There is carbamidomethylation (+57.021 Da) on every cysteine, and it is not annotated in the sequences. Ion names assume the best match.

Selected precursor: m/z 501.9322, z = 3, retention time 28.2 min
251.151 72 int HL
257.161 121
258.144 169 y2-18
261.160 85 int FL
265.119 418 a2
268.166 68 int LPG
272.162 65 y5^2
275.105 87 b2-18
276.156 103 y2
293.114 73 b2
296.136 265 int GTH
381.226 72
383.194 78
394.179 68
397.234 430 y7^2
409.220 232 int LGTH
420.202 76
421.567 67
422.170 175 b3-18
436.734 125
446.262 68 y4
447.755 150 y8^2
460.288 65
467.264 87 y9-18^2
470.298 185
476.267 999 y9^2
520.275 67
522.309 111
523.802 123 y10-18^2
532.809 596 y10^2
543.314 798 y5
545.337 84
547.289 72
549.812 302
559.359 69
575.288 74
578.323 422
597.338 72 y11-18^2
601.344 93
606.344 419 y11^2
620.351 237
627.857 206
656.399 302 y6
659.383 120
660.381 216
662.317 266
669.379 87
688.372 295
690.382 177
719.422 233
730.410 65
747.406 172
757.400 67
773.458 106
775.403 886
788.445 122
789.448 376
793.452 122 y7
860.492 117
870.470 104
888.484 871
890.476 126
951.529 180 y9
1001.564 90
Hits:
#1 EYFLGTHLPGLEK, high, 99%
Molecular formula: C71H106N16O20; Theoretical neutral mass: 1502.7769 Da; Backbone bonds with an ion: 9 of 12; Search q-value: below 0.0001; Protein match: Long-chain-fatty-acid CoA ligase (MXAN_1528, Q1DC43); Neutral mass: 1502.775 Da; Residues the ladder does not order: E1-Y2, G10-L11, E12-K13

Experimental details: organism=Myxococcus xanthus DK 1622. Cells grown exponentially in 1% CTT broth; whole-cell SLS lysis, trypsin digest and DIA, or biotin labelling, streptavidin pull-down and on-bead digest with DDA; nanoLC C18, Orbitrap Exploris 480, HCD. The sample: strain: DK1622 background; material: cells. Proteins were proteolysed with trypsin. Mass spectrometer Orbitrap Exploris 480, fragmentation HCD.